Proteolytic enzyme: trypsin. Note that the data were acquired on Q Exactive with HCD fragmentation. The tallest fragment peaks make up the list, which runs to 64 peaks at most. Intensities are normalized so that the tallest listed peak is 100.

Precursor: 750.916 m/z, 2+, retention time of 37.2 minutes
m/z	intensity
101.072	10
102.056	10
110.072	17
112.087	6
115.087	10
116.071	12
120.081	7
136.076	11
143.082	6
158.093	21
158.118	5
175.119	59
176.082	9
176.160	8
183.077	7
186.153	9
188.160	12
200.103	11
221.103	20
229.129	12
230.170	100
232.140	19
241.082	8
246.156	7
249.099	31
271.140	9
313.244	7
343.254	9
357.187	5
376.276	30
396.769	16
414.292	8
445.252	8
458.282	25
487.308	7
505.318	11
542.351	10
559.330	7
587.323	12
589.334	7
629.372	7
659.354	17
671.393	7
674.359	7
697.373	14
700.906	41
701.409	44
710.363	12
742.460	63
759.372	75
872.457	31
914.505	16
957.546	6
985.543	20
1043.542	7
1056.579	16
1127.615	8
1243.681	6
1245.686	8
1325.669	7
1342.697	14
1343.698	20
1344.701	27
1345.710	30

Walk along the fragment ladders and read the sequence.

The neutral mass of the precursor (m/z 750.916, 2+) is 1499.817 Da.

y ions read from the C-terminal end; the starting point is water plus a proton (19.018):
y1 175.119: +156.101 = R
y2 246.156: +71.037 = A
y4 445.252: +199.096 = a gap consistent with A + Q
y6 629.372: +184.120 = a gap consistent with A + L/I
y7 742.460: +113.088 = L/I
y9 914.505: +172.045 = a gap consistent with D + G
y10 1043.542: +129.037 = E
Last y ion to whole peptide (MH+): 457.28 = a gap consistent with D + L/I, or E + V, after taking off the terminal +229.16

b series from the N-terminal end, starting value H+ (1.007):
b ion 458.282: +457.275 = a gap consistent with D + L/I, or E + V, or M + P, after taking off the terminal +229.16
b ion 587.323: +129.041 = E
b ion 759.372: +172.049 = a gap consistent with D + G
b ion 872.457: +113.085 = L/I
b ion 985.543: +113.086 = L/I
b ion 1056.579: +71.036 = A
b ion 1127.615: +71.036 = A
End of the b ladder to MH+ - H2O: 355.20 = an unread stretch

Given the precursor mass, the b ion at 1127.615 and the y ion at 246.156 break bonds that are 128.06 apart: Q

From these steps alone: {457.275}E{172.049}LLAAQAR. Each L may be isoleucine.

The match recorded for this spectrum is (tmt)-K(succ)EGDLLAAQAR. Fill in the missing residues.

457.275 = (tmt)-K(succ) (calculated 457.274)
172.049 = GD (calculated 172.048)
Whole peptide: calculated 1499.815 Da, measured 1499.817.

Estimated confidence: 90%
Interpreted peaks: y1 at 175.119; y2 at 246.156; y4 at 445.252; y6 at 629.372; y7 at 742.460; y9 at 914.505; y10 at 1043.542; b1 at 458.282; b2 at 587.323; b4 at 759.372; b5 at 872.457; b6 at 985.543; b7 at 1056.579; b8 at 1127.615; y1-NH3 at 158.093; y2-NH3 at 229.129; y3-NH3 at 357.187; a2 at 559.330; a6 at 957.546; int AAQ at 271.140; immonium Q at 101.072; immonium E at 102.056; immonium R-NH3 at 112.087; cleaved tag at 230.170